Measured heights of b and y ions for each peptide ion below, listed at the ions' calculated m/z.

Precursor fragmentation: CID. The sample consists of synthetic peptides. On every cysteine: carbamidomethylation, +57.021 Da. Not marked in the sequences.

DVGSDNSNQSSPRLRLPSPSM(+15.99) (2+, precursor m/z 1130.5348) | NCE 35
(350.138 1%) = y3
(359.156 1%) = b4
(437.170 1%) = y4
(474.183 1%) = b5
(534.223 3%) = y5
(585.327 1%) = y10^2+
(588.226 1%) = b6
(647.307 2%) = y6
(672.359 1%) = y12^2+
(672.792 1%) = b13^2+
(675.258 1%) = b7
(729.334 1%) = b14^2+
(736.388 1%) = y13^2+
(789.301 2%) = b8
(793.409 2%) = y14^2+
(803.408 2%) = y7
(807.385 5%) = b15^2+
(836.925 2%) = y15^2+
(863.927 6%) = b16^2+
(893.947 71%) = y16^2+
(916.492 2%) = y8
(917.360 2%) = b9
(951.460 7%) = y17^2+
(955.969 6%) = b18^2+
(994.976 2%) = y18^2+
(1004.392 2%) = b10
(1004.496 2%) = b19^2+
(1023.487 5%) = y19^2+
(1048.012 7%) = b20^2+
(1073.021 100%) = y20^2+
(1091.424 6%) = b11
(1169.646 2%) = y10
(1188.476 1%) = b12
(1256.678 1%) = y11
(1343.710 1%) = y12
(1344.578 3%) = b13
(1457.661 1%) = b14
(1471.769 1%) = y13
(1613.763 2%) = b15
(1672.844 1%) = y15
(1726.847 1%) = b16
(1823.899 1%) = b17
(1901.913 1%) = y17

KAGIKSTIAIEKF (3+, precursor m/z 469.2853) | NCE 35
(129.084 1%) = b3^2+
(147.594 1%) = y2^2+
(166.086 12%) = y1
(185.626 4%) = b4^2+
(200.139 2%) = b2
(249.674 1%) = b5^2+
(257.161 1%) = b3
(293.190 1%) = b6^2+
(294.181 14%) = y2
(343.713 1%) = b7^2+
(370.245 25%) = b4
(411.242 1%) = y7^2+
(423.224 16%) = y3
(435.774 7%) = b9^2+
(454.758 4%) = y8^2+
(498.340 21%) = b5
(518.805 4%) = y9^2+
(536.308 37%) = y4
(556.837 13%) = b11^2+
(575.348 1%) = y10^2+
(585.372 5%) = b6
(607.345 86%) = y5
(620.885 32%) = b12^2+
(639.377 100%) = y12^2+
(686.420 6%) = b7
(720.429 13%) = y6
(799.504 5%) = b8
(821.477 4%) = y7
(870.541 4%) = b9
(908.509 5%) = y8

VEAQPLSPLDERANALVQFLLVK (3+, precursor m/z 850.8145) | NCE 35
(300.155 1%) = b3
(310.213 1%) = y5^2+
(359.265 1%) = y3
(374.242 1%) = y6^2+
(428.214 4%) = b4
(472.349 1%) = y4
(480.318 1%) = y8^2+
(515.837 1%) = y9^2+
(525.267 1%) = b5
(608.377 1%) = y11^2+
(619.418 1%) = y5
(638.351 2%) = b6
(668.349 1%) = b12^2+
(686.427 1%) = y12^2+
(725.383 2%) = b7
(747.476 1%) = y6
(750.948 6%) = y13^2+
(760.889 2%) = b14^2+
(796.407 1%) = b15^2+
(808.462 1%) = y14^2+
(822.436 4%) = b8
(902.484 1%) = b17^2+
(913.530 7%) = y16^2+
(935.520 1%) = b9
(957.046 10%) = y17^2+
(959.629 1%) = y8
(1013.588 4%) = y18^2+
(1030.666 1%) = y9
(1040.047 1%) = b19^2+
(1050.547 1%) = b10
(1062.115 100%) = y19^2+
(1096.589 1%) = b20^2+
(1126.144 4%) = y20^2+
(1144.709 2%) = y10
(1153.131 1%) = b21^2+
(1161.663 11%) = y21^2+
(1179.589 1%) = b11
(1202.665 1%) = b22^2+
(1215.746 1%) = y11
(1226.184 1%) = y22^2+
(1335.690 1%) = b12
(1371.847 1%) = y12
(1406.727 1%) = b13
(1500.890 1%) = y13
(1591.807 1%) = b15
(1803.960 1%) = b17
(1913.085 1%) = y17